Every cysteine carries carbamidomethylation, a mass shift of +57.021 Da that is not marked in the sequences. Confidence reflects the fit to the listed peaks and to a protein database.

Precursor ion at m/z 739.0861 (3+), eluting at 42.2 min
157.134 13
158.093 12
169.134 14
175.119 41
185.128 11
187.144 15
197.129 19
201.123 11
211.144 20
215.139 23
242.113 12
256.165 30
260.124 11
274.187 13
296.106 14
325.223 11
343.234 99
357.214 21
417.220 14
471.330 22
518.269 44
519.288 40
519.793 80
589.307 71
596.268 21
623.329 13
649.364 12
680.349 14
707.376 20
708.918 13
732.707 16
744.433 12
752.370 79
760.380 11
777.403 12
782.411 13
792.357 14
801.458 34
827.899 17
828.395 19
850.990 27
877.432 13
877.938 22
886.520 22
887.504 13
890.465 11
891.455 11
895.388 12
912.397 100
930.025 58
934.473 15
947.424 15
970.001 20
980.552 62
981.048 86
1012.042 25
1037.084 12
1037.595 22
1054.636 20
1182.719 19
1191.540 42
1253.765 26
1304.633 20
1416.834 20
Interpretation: AALTSAVNAYAKDQNLLKPVK
Posterior probability: 99%
Formula: C99H167N27O30
Theoretical neutral mass: 2214.2372 Da
Matched intensity: 39%
Backbone bonds with an ion: 13 of 20
Explained peaks: 242.113 = internal-TSA-H2O, 256.165 = b3, 260.124 = internal-TSA, 325.223 = y3-H2O, 343.234 = y3, 357.214 = b4, 471.330 = y4, 708.918 = y12++, 744.433 = y13++, 782.411 = b9-NH3, 801.458 = y14++, 850.990 = y15++, 886.520 = y16++, 930.025 = y17++, 980.552 = y18++, 981.048 = y18++ M+1, 1037.084 = y19++, 1037.595 = y9-NH3, 1054.636 = y9, 1182.719 = y10, 1253.765 = y11, 1416.834 = y12
Probable second peptide in the scan: FPHLQGPPSDDICYATQNR [z=3] - 175.119 = y1, 417.220 = y3, 518.269 = y4, 589.307 = y5, 623.329 = b5, 680.349 = b6, 752.370 = y6, 777.403 = b7, 912.397 = y7, 1191.540 = b11, 1304.633 = b12

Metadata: The sample was prepared from Frankia alni ACN14a. Conditions of this sample: strain: ACN14a. Proteins were subjected to digestion with trypsin. Run on Q Exactive.